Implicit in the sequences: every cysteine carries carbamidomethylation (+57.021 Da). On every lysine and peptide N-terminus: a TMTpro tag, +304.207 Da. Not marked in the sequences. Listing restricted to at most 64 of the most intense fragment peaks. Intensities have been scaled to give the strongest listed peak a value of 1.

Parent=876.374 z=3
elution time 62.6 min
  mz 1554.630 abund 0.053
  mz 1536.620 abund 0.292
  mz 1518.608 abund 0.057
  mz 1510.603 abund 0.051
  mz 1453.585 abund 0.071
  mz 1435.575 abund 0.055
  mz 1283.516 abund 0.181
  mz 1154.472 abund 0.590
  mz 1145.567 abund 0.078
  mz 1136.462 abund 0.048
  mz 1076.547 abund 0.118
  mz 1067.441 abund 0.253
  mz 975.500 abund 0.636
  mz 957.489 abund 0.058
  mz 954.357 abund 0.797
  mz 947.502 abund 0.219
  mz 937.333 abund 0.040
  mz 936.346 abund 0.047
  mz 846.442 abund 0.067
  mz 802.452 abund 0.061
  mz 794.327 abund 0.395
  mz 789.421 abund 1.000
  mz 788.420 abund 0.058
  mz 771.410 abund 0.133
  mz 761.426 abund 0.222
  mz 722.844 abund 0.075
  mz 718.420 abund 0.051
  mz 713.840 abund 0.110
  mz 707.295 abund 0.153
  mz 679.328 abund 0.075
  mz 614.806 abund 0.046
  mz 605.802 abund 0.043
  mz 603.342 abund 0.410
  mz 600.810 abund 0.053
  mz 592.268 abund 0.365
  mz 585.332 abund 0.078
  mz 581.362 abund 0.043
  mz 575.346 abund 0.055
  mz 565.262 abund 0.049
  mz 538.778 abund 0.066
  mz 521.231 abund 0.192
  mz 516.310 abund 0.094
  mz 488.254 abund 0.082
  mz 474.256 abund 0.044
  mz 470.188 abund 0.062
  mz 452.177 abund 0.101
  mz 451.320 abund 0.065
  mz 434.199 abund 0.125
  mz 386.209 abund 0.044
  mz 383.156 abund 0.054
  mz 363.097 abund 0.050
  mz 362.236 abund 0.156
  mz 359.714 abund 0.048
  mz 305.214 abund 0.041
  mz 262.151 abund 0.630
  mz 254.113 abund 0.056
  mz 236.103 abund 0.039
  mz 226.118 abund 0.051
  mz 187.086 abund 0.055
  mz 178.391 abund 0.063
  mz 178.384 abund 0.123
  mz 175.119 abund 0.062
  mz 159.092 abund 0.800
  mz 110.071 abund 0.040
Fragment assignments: 175.119: y1 | 262.151: y2 | 434.199: y4 | 521.231: y5 | 592.268: y6 | 707.295: y7 | 794.327: y8 | 954.357: y9 | 1067.441: y10 | 1154.472: y11 | 1283.516: y12 | 362.236: b1 | 516.310: b3 | 603.342: b4 | 789.421: b5 | 975.500: b6 | 1076.547: b7 | 936.346: y9-H2O | 937.333: y9-NH3 | 1136.462: y11-H2O | 1453.585: y14-H3PO4 | 1554.630: y15-H3PO4 | 585.332: b4-H2O | 771.410: b5-H2O | 957.489: b6-H2O | 1145.567: b8-H3PO4 | 575.346: a4 | 761.426: a5 | 947.502: a6 | 363.097: CSD internal | 159.092: imm. W | 305.214: intact tag
Assignment: GPGSWWTS(ph)TESLCSDASGDSR (leaning) or GPGSWWTST(ph)ESLCSDASGDSR (doubtful)
Protein match: KN motif and ankyrin repeat domain-containing protein 2 (Kank2, Q8BX02)
Location: 76-96
Taxon: Mus musculus
Measured neutral mass: 2626.100 Da

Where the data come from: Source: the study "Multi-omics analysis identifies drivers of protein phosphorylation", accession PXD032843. In terms of species, the sample is from Mus musculus. The proteins were cleaved with trypsin. For these spectra the fragmentation method was HCD.